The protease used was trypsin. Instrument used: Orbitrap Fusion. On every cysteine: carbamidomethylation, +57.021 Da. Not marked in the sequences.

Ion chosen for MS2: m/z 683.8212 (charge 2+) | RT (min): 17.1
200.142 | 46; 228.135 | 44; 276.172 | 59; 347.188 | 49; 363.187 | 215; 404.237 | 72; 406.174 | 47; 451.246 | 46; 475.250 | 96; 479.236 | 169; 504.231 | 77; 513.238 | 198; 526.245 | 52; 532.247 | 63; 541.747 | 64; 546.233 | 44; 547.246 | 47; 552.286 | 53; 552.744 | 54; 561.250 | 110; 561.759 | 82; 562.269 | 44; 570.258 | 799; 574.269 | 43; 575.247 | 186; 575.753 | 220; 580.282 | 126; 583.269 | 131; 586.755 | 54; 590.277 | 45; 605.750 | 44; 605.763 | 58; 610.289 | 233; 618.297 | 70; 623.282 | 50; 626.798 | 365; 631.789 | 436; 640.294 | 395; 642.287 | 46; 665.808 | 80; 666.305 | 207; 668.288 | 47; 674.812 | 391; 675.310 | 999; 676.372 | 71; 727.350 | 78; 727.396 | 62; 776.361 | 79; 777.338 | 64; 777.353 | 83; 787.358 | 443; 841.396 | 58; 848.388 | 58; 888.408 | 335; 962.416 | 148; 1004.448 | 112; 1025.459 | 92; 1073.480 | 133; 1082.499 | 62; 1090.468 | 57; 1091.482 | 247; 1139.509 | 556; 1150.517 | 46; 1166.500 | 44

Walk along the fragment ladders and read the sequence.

The 2+ precursor ion, m/z 683.8212, has neutral mass 1365.628 Da.

The y series is read from the C-terminus and starts from water plus a proton (19.018):
y ion 363.187: +344.169 = a stretch of undetermined residues
y ion 526.245: +163.058 = Y
y ion 583.269: +57.024 = G
y ion 640.294: +57.025 = G
y ion 787.358: +147.064 = F
y ion 888.408: +101.050 = T
y ion 1025.459: +137.051 = H
y ion 1082.499: +57.040 = G
y ion 1139.509: +57.010 = G
Remaining mass between the last y ion and MH+: 227.13 = a gap that may be A + R, or L/I + N, or Q + V (this step gives no order)

Series: b; read from: N-terminus; start: a proton (1.007):
b2 228.135: +227.128 = a gap that may be A + R, or L/I + N, or Q + V (this step gives no order)
b ion 479.236: +251.101 = a gap that may be H + N (this step gives no order)
b ion 580.282: +101.046 = T
b ion 727.350: +147.068 = F
b ion 841.396: +114.046 = maybe N, or G + G
b ion 1004.448: +163.052 = Y
b ion 1091.482: +87.034 = S
Final b -> MH+ less water: 257.14 = a gap that may be E + K, or R + T (this step gives no order)

From these steps alone: [227.128 Da]GGHTFGGYS[257.14 Da].

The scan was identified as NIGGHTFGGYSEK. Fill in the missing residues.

The gap of 227.128 is NI, calculated 227.127.
The gap of 257.14 is EK, calculated 257.138.
Total: 1365.631 Da calculated, 1365.628 Da from the precursor.

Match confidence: almost certain, 99%
Labelled peaks: y3 363.187, y4 526.245, y5 583.269, y6 640.294, y7 787.358, y8 888.408, y9 1025.459, y9(2+) 513.238, y10 1082.499, y10(2+) 541.747, y11 1139.509, y11(2+) 570.258, y12(2+) 626.798, b2 228.135, b5 479.236, b6 580.282, b7 727.350, b9 841.396, b10 1004.448, b11 1091.482, y9-H2O(2+) 504.231, y11-H2O(2+) 561.250, b6-H2O 562.269, b11-H2O 1073.480, a2 200.142, a6 552.286, precursor-H2O(2+) 674.812, precursor-NH3(2+) 675.310
Likely also present: FKQDAWDEAQK, 2+, precursor 683.32. Ions: b2 276.172, y4 475.250, y5 590.277, y6 776.361, y8 962.416